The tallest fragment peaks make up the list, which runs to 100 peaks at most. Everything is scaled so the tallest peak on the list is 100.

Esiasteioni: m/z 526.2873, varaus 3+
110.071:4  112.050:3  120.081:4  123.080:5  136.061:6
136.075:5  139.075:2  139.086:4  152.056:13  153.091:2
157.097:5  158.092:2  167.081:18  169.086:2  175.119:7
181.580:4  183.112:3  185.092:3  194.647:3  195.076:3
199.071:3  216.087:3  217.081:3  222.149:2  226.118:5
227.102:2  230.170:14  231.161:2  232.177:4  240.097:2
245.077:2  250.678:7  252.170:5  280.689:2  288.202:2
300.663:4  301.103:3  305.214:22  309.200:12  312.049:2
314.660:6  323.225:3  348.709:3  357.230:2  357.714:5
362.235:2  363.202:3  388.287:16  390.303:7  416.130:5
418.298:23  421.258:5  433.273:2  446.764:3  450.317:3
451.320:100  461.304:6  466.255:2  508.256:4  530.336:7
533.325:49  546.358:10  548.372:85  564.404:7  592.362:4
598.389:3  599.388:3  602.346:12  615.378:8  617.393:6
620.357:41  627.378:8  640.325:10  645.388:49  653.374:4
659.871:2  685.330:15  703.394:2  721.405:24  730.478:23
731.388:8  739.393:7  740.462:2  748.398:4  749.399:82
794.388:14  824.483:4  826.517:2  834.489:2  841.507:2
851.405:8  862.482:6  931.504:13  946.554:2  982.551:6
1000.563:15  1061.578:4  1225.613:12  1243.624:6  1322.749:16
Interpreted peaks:
  451.320 y1 +K[TMTpro]
  548.372 y2 +P
  418.298 b1 +[TMTpro]-I
  533.325 b2 +D
  620.357 b3 +S
  749.399 b4 +E
  862.482 b5 +I
  617.393 y3-H3PO4
  309.200 y3-H3PO4 2+
  730.478 y4-H3PO4
  946.554 y6-H3PO4
  1061.578 y7-H3PO4
  602.346 b3-H2O
  731.388 b4-H2O
  931.504 b6-H3PO4
  390.303 a1
  592.362 a3
  721.405 a4
  834.489 a5
  199.071 int SE-H2O
  217.081 int SE
  305.214 cleaved tag
First choice: [TMTpro]-IDSEIS[Phospho]PK[TMTpro]
Assignment confidence: very strong
Elemental formula: C54[13C]14H116N11[15N]4O24P
Theoretical neutral mass: 1575.8406 Da
Precursor mass error: -0.4 ppm
Share of listed intensity explained: 54%
Backbone bonds with an ion: 7 of 7
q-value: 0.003
Species: Mus musculus

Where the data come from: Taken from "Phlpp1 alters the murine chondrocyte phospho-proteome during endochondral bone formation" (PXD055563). Taxon: Mus musculus. The sample: material: chondrocytes; extract: phosphopeptide enriched (Fe-NTA); fraction: 06. Protease: trypsin. Analysis was carried out on Orbitrap Fusion Lumos.